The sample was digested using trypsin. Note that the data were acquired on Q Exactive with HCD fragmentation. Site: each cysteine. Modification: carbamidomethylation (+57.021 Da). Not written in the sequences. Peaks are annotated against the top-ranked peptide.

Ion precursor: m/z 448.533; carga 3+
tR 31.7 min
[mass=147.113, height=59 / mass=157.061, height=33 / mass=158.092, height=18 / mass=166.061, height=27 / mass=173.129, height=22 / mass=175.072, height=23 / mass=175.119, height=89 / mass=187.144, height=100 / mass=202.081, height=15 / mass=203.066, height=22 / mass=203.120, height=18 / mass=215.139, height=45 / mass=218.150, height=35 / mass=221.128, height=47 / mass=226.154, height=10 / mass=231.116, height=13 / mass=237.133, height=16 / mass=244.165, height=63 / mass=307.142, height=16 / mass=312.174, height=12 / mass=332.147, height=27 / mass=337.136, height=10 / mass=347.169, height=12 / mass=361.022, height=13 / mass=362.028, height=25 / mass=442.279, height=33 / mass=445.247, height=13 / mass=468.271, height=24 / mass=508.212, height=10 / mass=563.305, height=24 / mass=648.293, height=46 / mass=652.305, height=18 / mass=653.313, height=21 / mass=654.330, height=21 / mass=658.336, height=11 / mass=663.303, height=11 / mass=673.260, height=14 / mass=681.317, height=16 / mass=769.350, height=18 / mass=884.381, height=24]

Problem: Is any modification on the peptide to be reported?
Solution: No, there is none to report.

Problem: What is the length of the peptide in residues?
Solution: It has 13 residues.

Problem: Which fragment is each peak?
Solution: 175.119: y1; 468.271: y4; 884.381: y8; 175.072: a2; 203.066: b2; 654.330: y6; 158.092: y1-NH3; 769.350: y7; 312.174: y2

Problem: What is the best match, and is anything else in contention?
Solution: SDGSLDDGEGVHR
Reliability: 99%

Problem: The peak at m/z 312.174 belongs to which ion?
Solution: The m/z 312.174 peak is y2, meaning the last 2 residues (HR), charge 1+.